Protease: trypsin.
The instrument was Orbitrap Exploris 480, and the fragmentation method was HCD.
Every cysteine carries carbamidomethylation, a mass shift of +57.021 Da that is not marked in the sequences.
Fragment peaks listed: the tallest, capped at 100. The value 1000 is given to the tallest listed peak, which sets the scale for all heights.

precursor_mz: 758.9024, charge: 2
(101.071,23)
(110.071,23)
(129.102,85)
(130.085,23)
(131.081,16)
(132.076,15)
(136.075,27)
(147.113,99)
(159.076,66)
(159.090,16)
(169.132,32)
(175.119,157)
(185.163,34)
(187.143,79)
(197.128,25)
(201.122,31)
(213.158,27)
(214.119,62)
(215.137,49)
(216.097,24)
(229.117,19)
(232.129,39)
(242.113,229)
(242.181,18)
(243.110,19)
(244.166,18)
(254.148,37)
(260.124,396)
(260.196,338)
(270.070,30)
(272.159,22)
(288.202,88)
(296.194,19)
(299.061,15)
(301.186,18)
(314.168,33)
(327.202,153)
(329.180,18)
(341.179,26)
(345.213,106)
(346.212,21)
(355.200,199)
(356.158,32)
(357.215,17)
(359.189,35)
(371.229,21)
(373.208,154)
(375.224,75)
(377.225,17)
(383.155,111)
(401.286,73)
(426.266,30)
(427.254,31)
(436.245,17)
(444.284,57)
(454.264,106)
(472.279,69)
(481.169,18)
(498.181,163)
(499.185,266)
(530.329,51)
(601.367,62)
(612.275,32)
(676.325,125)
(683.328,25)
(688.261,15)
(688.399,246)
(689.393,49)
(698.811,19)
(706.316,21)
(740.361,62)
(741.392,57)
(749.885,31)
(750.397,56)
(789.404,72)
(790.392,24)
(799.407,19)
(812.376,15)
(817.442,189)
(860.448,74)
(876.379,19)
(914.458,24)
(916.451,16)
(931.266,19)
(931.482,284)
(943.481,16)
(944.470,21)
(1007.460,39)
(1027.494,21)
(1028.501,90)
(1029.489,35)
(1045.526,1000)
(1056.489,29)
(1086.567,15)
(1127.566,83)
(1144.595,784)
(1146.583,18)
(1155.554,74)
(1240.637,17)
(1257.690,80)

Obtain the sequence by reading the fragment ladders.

The precursor ion (m/z 758.9024, charge 2+) has a neutral mass of 1515.790 Da.

From the C-terminus, the y series, with water plus one proton (19.018) as its origin:
y1 175.119: +156.101 = R
y2 288.202: +113.083 = L/I
y3 401.286: +113.084 = L/I
y4 530.329: +129.043 = E
y5 601.367: +71.038 = A
y6 688.399: +87.032 = S
y7 817.442: +129.043 = E
y8 931.482: +114.040 = N
y9 1045.526: +114.044 = N
y10 1144.595: +99.069 = V
y11 1257.690: +113.095 = L/I
From the last y ion up to MH+: 259.11 = maybe C(+57.02) + V, or M + Q; order not shown

The b series goes from the N-terminus, and its starting value is a proton (1.007):
b2 159.076: +158.069 = maybe A + S, or G + T; order not shown
b3 260.124: +101.048 = T
b4 373.208: +113.084 = L/I
b5 472.279: +99.071 = V

The steps fix {158.069}TLVNNESAELLR, where a mass stands for residues that they leave open. L stands for leucine or isoleucine, which have the same mass.

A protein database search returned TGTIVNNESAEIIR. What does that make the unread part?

TG accounts for the 158.069 gap (calc. 158.069).
The peptide's calculated mass is 1515.789 Da.

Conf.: 99%
Peak annotations: 175.12 (y1), 288.20 (y2), 401.29 (y3), 530.33 (y4), 601.37 (y5), 688.40 (y6), 817.44 (y7), 931.48 (y8), 1045.53 (y9), 1144.60 (y10), 1257.69 (y11), 159.08 (b2), 260.12 (b3), 373.21 (b4), 472.28 (b5), 914.46 (y8-NH3), 1028.50 (y9-NH3), 1127.57 (y10-NH3), 242.11 (b3-H2O), 355.20 (b4-H2O), 454.26 (b5-H2O), 812.38 (b8-NH3), 131.08 (a2), 232.13 (a3), 345.21 (a4), 444.28 (a5), 185.16 (IV-CO internal), 187.14 (TI-CO internal), 197.13 (TI-H2O internal), 213.16 (IV internal), 214.12 (VN internal), 215.14 (TI internal), 254.15 (GTI-H2O internal), 272.16 (GTI internal), 327.20 (IVN internal), 371.23 (GTIV internal), 427.25 (AEII internal)